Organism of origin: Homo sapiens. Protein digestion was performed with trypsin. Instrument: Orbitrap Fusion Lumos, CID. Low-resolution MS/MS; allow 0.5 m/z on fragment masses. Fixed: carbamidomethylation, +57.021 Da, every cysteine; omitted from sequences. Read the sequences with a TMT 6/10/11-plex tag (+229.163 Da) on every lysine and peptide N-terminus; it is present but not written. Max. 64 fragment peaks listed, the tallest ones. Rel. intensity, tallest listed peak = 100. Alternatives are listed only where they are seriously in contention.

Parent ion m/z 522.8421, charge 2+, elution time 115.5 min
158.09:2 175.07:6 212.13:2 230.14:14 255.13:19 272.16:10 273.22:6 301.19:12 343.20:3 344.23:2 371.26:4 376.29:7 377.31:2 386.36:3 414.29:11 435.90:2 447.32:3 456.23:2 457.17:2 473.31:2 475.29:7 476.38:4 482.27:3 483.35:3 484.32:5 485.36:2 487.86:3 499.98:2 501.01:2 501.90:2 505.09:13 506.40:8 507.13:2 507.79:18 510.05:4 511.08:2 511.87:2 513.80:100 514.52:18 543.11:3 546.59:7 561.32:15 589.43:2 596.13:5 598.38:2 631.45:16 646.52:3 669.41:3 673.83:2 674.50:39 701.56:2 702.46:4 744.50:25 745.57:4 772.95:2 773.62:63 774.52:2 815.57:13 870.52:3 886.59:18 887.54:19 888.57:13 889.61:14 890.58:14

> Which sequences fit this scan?
ALFIVPR
P(correct): 0.95
Competing matches: none

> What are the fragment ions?
158.09 → y1-NH3
175.07 → y1
255.13 → y2-NH3
272.16 → y2
301.19 → b1
371.26 → y3
386.36 → a2
414.29 → b2
484.32 → y4
485.36 → y4 isotope
513.80 → p-H2O 2+
561.32 → b3
631.45 → y5
674.50 → b4
744.50 → y6
773.62 → b5
774.52 → b5 isotope
870.52 → b6

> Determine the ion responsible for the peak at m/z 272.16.
You are looking at y2 at m/z 272.16, which corresponds to the last 2 residues (PR), charge 1+.

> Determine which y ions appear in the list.
y1, y2, y3, y4, y5 and y6.